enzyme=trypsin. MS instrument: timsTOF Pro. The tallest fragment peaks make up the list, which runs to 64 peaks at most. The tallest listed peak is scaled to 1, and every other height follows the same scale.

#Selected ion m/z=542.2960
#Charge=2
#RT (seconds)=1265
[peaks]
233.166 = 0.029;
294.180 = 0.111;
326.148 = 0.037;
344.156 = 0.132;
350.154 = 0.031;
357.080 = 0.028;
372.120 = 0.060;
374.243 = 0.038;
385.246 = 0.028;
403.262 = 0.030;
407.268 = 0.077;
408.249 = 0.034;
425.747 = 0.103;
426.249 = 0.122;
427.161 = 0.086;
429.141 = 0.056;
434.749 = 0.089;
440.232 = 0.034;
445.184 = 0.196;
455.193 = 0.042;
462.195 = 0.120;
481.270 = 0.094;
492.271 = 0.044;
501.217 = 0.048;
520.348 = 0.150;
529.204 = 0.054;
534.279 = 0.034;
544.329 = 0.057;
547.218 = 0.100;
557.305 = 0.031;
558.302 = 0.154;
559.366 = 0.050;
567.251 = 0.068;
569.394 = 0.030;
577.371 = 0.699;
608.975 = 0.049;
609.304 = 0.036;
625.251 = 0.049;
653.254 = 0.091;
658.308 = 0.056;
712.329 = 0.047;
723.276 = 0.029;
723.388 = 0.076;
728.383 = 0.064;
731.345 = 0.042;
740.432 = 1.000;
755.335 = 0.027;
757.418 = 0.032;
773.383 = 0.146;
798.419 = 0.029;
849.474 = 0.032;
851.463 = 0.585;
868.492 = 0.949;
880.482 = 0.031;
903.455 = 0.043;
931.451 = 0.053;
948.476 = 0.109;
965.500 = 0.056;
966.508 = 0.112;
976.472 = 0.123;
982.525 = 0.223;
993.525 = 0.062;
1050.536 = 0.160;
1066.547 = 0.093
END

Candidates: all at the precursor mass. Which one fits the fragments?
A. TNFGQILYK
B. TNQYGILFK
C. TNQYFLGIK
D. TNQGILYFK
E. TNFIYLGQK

Choice B, TNQYGILFK. b and y ions matched: 3 for A, 9 for B, 6 for C, 6 for D and 3 for E.

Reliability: 99%
Annotated peaks: 740.432 -> y6, 868.492 -> y7, 577.371 -> y5, 851.463 -> y7-NH3, 982.525 -> y8, 520.348 -> y4, 773.383 -> b7-NH3, 344.156 -> b3, 294.180 -> y2, 547.218 -> b5-NH3, 434.749 -> y7++, 407.268 -> y3, 965.500 -> y8-NH3, 374.243 -> int(ILF), 326.148 -> b3-H2O